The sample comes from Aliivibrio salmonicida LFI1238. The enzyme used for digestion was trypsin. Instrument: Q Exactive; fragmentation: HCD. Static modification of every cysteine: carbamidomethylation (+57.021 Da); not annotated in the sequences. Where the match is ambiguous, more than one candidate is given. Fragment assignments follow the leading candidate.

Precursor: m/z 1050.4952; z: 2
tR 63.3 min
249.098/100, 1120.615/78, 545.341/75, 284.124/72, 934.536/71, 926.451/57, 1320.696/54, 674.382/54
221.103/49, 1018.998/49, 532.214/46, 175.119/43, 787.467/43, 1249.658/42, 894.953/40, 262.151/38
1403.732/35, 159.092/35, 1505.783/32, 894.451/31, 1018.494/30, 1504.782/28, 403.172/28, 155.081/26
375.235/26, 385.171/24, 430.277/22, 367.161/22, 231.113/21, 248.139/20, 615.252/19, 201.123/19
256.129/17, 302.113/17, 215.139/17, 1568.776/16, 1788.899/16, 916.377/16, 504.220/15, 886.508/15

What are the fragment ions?
- int(PG), 155.081
- W immonium, 159.092
- y1, 175.119
- int(LS), 201.123
- a2, 221.103
- b2, 249.098
- y2, 262.151
- int(PGE), 284.124
- y3, 375.235
- int(PGET), 385.171
- b4, 403.172
- a5, 504.220
- b5, 532.214
- y5, 545.341
- b6-H2O, 615.252
- y6, 674.382
- y7, 787.467
- y16-CH4SO 2+, 894.451
- y16-CH4SO 2+ isotope, 894.953
- b9-CH4SO, 916.377
- y16 2+, 926.451
- y8, 934.536
- p-CH4SO 2+, 1018.494
- p-CH4SO 2+ isotope, 1018.998
- y9, 1120.615
- y10, 1249.658
- y11, 1320.696
- y12-CH4SO, 1403.732
- y13-CH4SO, 1504.782
- y13-CH4SO isotope, 1505.783
- y13, 1568.776

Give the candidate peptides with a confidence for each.
1. [-17.0265]-QHPGETM[+15.9949]AEWFIEGLLSR | secure, 99%

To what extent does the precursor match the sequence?
Calculated m/z: 1050.4964; error: -1.1 ppm.